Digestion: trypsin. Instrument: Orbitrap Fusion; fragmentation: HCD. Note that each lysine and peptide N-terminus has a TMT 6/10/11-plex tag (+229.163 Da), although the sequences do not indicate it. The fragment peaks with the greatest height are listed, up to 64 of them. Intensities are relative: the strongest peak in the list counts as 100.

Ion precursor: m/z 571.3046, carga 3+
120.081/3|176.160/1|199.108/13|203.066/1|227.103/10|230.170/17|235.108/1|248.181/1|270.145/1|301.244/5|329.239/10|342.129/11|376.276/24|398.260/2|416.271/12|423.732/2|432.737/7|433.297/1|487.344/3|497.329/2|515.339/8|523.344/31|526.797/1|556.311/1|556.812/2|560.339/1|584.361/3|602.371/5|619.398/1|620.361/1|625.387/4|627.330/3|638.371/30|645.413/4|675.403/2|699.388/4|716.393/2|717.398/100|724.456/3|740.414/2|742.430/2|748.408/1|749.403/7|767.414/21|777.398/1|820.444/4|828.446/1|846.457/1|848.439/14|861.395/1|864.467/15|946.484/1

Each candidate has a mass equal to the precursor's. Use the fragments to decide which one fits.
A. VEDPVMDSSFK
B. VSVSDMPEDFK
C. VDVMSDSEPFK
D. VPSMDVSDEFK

The answer is VSVSDMPEDFK, option B.

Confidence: 99%
Ions assigned: 120.081: imm. F, 199.108: int PE-CO, 203.066: int SD, 227.103: int PE, 230.170: whole tag, 301.244: a1, 329.239: b1, 342.129: int PED, 376.276: y1, 398.260: b2-H2O, 416.271: b2, 423.732: y5-H2O++, 432.737: y5++, 487.344: a3, 497.329: b3-H2O, 515.339: b3, 523.344: y2, 584.361: b4-H2O, 602.371: b4, 620.361: y3-H2O, 638.371: y3, 699.388: b5-H2O, 717.398: b5, 749.403: y4-H2O, 767.414: y4, 820.444: a6, 846.457: y5-H2O, 848.439: b6, 864.467: y5